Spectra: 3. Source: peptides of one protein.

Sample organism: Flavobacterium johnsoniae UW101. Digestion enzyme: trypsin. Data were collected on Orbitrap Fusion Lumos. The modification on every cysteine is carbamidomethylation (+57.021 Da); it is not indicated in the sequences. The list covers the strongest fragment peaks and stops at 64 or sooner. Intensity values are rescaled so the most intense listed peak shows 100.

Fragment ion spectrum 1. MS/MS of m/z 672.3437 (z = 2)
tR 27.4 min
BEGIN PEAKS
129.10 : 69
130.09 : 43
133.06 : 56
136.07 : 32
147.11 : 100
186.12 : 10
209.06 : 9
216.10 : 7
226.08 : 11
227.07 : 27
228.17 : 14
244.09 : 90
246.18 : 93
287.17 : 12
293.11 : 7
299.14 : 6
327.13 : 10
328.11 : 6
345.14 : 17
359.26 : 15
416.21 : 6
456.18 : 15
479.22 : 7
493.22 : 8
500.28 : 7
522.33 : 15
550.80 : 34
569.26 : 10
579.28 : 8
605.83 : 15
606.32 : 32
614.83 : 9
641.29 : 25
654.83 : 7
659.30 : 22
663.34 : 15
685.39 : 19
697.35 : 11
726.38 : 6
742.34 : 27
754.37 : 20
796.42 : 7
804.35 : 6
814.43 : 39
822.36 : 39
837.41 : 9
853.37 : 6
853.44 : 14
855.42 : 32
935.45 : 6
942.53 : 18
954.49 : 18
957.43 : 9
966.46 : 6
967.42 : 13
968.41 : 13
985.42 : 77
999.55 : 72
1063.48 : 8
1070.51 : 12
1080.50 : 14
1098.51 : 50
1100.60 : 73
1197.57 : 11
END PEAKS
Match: DQTGKEYYIVK [0.99]
Marked peaks:
129.10  y1-H2O
130.09  y1-NH3
136.07  imm. Y
147.11  y1
186.12  int GK
216.10  a2
226.08  b2-H2O
227.07  b2-NH3
228.17  y2-H2O
244.09  b2
246.18  y2
287.17  int TGK
293.11  int EY
327.13  b3-H2O
328.11  b3-NH3
345.14  b3
359.26  y3
416.21  int TGKE
456.18  int EYY
493.22  b8++
500.28  y8++
522.33  y4
550.80  y9++
569.26  int EYYI
605.83  y10-H2O++
606.32  y10-NH3++
614.83  y10++
641.29  b6-H2O
659.30  b6
663.34  p-H2O++
685.39  y5
796.42  y6-H2O
804.35  b7-H2O
814.43  y6
822.36  b7
942.53  y7
957.43  a8
967.42  b8-H2O
985.42  b8
999.55  y8
1070.51  a9
1080.50  b9-H2O
1098.51  b9
1100.60  y9
1197.57  b10

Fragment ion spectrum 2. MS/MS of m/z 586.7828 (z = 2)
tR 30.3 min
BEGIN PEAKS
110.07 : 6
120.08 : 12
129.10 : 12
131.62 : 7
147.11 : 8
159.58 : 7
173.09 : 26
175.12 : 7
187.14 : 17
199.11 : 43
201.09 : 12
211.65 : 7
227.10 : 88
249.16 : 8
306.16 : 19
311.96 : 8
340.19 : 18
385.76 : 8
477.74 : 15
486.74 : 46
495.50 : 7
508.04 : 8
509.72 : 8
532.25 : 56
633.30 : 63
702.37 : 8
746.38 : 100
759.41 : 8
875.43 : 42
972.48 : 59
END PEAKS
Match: AEPEITPEMR [0.99]
Marked peaks:
173.09  a2
175.12  y1
199.11  int TP
201.09  b2
227.10  int EP
306.16  y2
340.19  int PEI
477.74  y8-H2O++
486.74  y8++
532.25  y4
633.30  y5
746.38  y6
875.43  y7
972.48  y8

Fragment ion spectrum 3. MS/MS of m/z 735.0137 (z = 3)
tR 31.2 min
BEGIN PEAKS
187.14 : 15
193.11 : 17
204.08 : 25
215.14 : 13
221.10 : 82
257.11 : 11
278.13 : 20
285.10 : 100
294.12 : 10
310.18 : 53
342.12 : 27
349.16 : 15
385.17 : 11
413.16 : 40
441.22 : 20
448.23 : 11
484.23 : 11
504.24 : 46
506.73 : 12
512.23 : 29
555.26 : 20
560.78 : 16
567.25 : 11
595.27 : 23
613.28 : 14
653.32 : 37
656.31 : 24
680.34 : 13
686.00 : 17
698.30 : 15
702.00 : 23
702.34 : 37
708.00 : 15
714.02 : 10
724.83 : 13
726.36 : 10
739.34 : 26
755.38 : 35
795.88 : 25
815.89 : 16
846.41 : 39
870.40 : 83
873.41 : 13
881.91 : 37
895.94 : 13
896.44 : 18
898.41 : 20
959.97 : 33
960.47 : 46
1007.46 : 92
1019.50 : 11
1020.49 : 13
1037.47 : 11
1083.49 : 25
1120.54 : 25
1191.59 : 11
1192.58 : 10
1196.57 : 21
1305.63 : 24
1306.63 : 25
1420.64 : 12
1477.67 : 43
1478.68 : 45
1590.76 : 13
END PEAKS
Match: M[+15.9949]HGAVTLGDGGALHDVTNMYK [0.99]
Marked peaks:
187.14  int TL-CO
215.14  int TL
221.10  b2-CH4SO
257.11  a2
278.13  b3-CH4SO
285.10  b2
310.18  y2
342.12  b3
349.16  b4-CH4SO
385.17  a4
413.16  b4
441.22  y3
448.23  b5-CH4SO
484.23  a5
504.24  y8++
506.73  b11++
512.23  b5
555.26  y4
560.78  y9++
595.27  b6-H2O
613.28  b6
653.32  y12++
656.31  y5
686.00  y20+++
724.83  b15++
726.36  b7
739.34  y14++
755.38  y6
795.88  y15++
815.89  b17-H2O++
846.41  y16++
870.40  y7
881.91  b18++
895.94  y17++
896.44  y17++ isotope
898.41  b9
959.97  y19++
960.47  y19++ isotope
1007.46  y8
1019.50  y20-H2O++
1083.49  b12
1120.54  y9
1191.59  y10
1196.57  b13
1305.63  y12
1306.63  y12 isotope
1477.67  y14
1478.68  y14 isotope
1590.76  y15

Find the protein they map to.
Aminopeptidase (Fjoh_1152, A5FKT5).

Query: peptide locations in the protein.
MHGAVTLGDGGALHDVTNMYK (109-129), AEPEITPEMR (312-321), DQTGKEYYIVK (344-354).

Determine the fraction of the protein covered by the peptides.
The sequence coverage is 42 of 398 residues, equal to 11%.